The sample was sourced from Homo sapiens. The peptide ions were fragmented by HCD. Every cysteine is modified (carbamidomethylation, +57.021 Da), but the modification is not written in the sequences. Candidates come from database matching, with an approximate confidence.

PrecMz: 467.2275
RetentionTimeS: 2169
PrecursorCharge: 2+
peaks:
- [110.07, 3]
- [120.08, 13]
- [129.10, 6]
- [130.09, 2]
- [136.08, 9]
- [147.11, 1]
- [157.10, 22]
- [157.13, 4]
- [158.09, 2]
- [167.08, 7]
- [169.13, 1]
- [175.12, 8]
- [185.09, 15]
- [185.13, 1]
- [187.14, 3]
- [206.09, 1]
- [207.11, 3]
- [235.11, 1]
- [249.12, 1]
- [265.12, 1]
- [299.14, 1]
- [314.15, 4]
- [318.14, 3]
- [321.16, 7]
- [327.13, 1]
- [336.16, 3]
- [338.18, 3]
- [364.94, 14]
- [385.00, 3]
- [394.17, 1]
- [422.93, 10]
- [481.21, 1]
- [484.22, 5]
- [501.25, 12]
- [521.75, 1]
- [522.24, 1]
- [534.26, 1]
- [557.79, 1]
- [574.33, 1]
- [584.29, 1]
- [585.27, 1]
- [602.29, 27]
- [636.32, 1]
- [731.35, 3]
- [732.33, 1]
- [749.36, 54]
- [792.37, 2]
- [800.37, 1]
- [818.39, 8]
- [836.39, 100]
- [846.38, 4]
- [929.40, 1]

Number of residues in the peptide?
It has 7 residues.

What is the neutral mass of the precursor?
932.440 Da, i.e. (m/z − 1.00728) × 2.

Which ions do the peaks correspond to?
Imm-F: 120.08
Imm-Y: 136.08
a2: 157.10
y1-NH3: 158.09
b2-H2O: 167.08
y1: 175.12
b2: 185.09
int(SF-CO): 207.11
int(SF): 235.11
int(FT): 249.12
int(TY): 265.12
int(YY-CO): 299.14
b3-H2O: 314.15
int(SFT-H2O): 318.14
y2-NH3: 321.16
int(YY): 327.13
int(SFT): 336.16
y2: 338.18
y3-NH3: 484.22
y3: 501.25
y4-H2O: 584.29
y4-NH3: 585.27
y4: 602.29
y5-H2O: 731.35
y5-NH3: 732.33
y5: 749.36
y6-H2O: 818.39
y6: 836.39

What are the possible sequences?
PSFTYYR
Assignment confidence: 0.99